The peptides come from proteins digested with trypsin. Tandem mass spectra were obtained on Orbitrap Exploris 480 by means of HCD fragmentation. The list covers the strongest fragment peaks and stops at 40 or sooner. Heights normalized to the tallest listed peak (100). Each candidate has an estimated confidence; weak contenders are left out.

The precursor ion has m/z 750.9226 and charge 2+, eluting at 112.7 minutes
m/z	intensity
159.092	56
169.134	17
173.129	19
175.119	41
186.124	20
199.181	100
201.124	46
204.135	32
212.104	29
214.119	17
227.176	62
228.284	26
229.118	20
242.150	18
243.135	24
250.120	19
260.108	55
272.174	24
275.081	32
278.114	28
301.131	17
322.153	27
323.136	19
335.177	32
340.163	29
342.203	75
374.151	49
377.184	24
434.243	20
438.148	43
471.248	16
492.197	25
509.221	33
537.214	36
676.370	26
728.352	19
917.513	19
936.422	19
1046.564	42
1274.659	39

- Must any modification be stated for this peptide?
  Negative.

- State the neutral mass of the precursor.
  (m/z − 1.00728) × 2 = 1499.831 Da.

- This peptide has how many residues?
  The peptide has 13 residues.

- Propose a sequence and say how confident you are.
  ILDIEQIELVMGK 0.99

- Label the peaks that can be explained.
  y2-H2O (186.124), a2 (199.181), y2 (204.135), b2 (227.176), y3 (335.177), b3 (342.203), y4 (434.243), internal-LDIE (471.248), y6 (676.370), y8 (917.513), y9 (1046.564), y11 (1274.659)

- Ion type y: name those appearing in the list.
  y2, y3, y4, y6, y8, y9 and y11.

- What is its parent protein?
  Mitochondrial import inner membrane translocase subunit TIM44 (A0A8R2ATN2), residues 353 to 365.